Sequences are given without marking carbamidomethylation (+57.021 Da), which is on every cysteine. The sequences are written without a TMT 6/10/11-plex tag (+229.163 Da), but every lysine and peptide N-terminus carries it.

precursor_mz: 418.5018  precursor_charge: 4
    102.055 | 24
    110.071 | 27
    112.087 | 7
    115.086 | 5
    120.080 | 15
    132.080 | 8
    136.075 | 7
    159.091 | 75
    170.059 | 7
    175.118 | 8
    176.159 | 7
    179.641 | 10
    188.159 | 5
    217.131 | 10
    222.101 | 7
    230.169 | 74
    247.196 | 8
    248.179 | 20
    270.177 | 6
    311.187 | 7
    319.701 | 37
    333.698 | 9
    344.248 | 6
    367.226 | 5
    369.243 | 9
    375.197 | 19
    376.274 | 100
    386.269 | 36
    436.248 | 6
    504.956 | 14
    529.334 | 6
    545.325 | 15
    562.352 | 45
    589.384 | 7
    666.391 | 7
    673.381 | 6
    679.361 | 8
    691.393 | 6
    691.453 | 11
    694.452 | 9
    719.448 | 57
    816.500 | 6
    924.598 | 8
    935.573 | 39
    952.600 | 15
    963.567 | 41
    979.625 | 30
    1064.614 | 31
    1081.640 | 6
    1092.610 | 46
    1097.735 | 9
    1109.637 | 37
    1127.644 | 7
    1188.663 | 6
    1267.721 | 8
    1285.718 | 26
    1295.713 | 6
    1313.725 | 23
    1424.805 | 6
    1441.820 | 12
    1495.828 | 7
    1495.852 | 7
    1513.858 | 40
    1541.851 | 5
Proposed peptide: RPPRPFEWK - very high, 98%
PTMs: only the fixed ones
Formula: C74[13C]8H125N19[15N]2O16
Precursor mass error: -2.5 ppm
Explained intensity: 55%
Bond coverage: 5 of 8
Species: Nematostella vectensis
Precursor neutral mass: 1669.978 Da
Stretches of unproven order: P3-F6
Identified fragments: 102.055 is E immonium, 112.087 is R-NH3 immonium, 120.080 is F immonium, 159.091 is W immonium, 230.169 is tag ion, 376.274 is y1, 386.269 is b1, 545.325 is y2-NH3, 562.352 is y2, 673.381 is y3-H2O, 691.393 is y3, 719.448 is b4-NH3, 816.500 is b5-NH3, 963.567 is b6-NH3, 1081.640 is a7, 1092.610 is b7-NH3, 1109.637 is b7, 1188.663 is y7, 1267.721 is a8, 1285.718 is y8, 1295.713 is b8

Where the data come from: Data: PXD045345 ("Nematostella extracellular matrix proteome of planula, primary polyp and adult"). The sample was taken from Nematostella vectensis. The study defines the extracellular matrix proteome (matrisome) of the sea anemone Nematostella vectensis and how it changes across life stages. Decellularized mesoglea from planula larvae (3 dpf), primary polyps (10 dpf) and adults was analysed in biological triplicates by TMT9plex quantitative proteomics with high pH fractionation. Sample details: material: decellularized mesoglea (extracellular matrix). enzyme=trypsin. MS instrument: Q Exactive.